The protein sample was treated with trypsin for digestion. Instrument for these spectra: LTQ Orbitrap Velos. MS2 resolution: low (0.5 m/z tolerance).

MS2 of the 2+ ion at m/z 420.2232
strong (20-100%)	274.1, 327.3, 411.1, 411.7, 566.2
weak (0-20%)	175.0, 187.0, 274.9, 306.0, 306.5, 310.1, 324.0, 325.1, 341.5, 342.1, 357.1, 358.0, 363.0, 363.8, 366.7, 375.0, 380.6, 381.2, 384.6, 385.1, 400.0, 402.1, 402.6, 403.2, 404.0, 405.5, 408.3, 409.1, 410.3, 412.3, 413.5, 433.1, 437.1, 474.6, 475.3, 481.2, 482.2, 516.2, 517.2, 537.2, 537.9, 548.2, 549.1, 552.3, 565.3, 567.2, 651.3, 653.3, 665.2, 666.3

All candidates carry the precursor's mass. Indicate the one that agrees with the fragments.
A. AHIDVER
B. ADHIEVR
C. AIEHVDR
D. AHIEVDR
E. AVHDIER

The peptide is ADHIEVR (B).

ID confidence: 0.99
Peak labels:
274.1	y2
403.2	y3
516.2	y4
653.3	y5
327.3	y5²⁺
384.6	y6²⁺
324.0	b3
437.1	b4
566.2	b5
665.2	b6
385.1	y3-H2O
548.2	b5-H2O
411.1	precursor-H2O²⁺
404.0	y3 13C
517.2	y4 13C
549.1	b5-H2O 13C
567.2	b5 13C
666.3	b6 13C